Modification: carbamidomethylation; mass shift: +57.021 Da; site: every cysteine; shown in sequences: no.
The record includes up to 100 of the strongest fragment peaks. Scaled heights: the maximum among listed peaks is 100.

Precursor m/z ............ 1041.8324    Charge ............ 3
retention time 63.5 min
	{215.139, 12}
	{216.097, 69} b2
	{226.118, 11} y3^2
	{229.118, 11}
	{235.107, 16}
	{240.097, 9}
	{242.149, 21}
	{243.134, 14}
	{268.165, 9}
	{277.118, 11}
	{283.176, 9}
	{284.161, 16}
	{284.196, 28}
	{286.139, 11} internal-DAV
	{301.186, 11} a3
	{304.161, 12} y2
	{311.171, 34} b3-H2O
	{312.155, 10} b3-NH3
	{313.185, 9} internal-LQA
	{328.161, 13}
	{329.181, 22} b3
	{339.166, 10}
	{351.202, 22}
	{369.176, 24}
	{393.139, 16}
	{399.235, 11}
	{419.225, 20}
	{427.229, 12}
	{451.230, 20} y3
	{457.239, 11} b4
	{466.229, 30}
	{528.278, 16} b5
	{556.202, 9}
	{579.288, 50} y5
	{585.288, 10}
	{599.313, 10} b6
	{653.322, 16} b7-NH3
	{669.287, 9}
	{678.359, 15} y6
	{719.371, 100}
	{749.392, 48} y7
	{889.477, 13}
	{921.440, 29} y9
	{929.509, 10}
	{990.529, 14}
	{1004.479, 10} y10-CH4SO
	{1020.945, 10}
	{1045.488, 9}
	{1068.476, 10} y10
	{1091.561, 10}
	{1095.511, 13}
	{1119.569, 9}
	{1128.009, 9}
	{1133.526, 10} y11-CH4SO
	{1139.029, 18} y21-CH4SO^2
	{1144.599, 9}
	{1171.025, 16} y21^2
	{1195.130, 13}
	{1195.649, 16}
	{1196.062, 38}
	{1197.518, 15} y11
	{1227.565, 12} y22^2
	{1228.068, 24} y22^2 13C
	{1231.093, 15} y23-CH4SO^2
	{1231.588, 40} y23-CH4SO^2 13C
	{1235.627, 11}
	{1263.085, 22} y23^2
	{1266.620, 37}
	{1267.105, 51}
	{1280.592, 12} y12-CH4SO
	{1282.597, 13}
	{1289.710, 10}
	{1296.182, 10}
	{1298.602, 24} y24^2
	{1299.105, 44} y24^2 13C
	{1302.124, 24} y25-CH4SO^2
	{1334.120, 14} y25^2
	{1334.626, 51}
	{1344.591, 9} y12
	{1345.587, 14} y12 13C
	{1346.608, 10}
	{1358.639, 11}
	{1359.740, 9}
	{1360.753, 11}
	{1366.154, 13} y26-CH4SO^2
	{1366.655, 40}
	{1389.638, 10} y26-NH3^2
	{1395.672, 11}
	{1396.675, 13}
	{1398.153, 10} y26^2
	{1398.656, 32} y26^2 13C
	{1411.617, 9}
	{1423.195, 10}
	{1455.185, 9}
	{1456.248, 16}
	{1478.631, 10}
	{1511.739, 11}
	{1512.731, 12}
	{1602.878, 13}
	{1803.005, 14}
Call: NTLQAAALSTILEQTAMFEM(+15.99)GDAVGAFER and a sodium ion in place of a proton (+21.982 Da), position not fixed by the fragments (90%)
From protein: Methyl-coenzyme M reductase I subunit beta (mcrB, O27236)
Location: 207-235
Organism: Methanothermobacter thermautotrophicus

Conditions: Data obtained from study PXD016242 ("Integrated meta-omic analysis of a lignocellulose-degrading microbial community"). Experimental condition: organism: SEM1b microbial consortium (Ruminiclostridium thermocellum, Coprothermobacter proteolyticus, Methanothermobacter thermautotrophicus and others); material: cells from culture; medium: spruce cellulose medium; time: 18 h. The digesting enzyme was trypsin. Instrument used: Q Exactive. Fragmentation used: HCD.